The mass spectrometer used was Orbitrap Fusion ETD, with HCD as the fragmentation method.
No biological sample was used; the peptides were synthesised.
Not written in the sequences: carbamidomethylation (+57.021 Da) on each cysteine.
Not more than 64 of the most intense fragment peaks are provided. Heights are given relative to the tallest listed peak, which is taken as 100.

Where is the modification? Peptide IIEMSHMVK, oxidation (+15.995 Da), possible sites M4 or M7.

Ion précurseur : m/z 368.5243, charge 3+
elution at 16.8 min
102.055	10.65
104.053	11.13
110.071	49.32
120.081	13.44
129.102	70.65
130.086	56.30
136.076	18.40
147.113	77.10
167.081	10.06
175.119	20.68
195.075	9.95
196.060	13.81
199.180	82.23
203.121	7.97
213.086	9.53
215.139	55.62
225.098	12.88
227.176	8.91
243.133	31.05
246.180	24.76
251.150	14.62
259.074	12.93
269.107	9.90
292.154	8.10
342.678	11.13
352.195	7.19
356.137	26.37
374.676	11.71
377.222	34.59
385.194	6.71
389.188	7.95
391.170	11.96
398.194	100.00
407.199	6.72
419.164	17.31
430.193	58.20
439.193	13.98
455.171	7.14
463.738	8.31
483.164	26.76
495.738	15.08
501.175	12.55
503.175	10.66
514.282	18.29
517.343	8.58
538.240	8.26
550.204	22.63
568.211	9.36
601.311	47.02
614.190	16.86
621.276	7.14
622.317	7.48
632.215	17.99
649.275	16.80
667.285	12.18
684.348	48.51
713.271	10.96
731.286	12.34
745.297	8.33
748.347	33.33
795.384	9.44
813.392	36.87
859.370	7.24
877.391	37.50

The modification is located at M4, i.e. IIEM[+15.9949]SHMVK. With the modification on M4 there is a fit to y(3) at 377.222, y(4) at 514.282 and y(5) at 601.311; with it on M7 there is not.

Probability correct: 99%
Labelled peaks:
147.113	y(1)
246.180	y(2)
377.222	y(3)
514.282	y(4)
601.311	y(5)
748.347	y(6)
374.676	y(6)++
877.391	y(7)
439.193	y(7)++
495.738	y(8)++
227.176	b(2)
129.102	y(1)-H2O
130.086	y(1)-NH3
292.154	y(5)-H2O++
684.348	y(6)-CH4SO
342.678	y(6)-CH4SO++
813.392	y(7)-CH4SO
859.370	y(7)-H2O
407.199	y(7)-CH4SO++
430.193	y(7)-H2O++
463.738	y(8)-CH4SO++
199.180	a(2)
215.139	IE-CO internal
225.098	SH internal
243.133	IE internal
269.107	HM internal
356.137	SHM internal
501.175	EM[+15.9949]SH internal
503.175	M[+15.9949]SHM internal
102.055	E immonium
104.053	M immonium
110.071	H immonium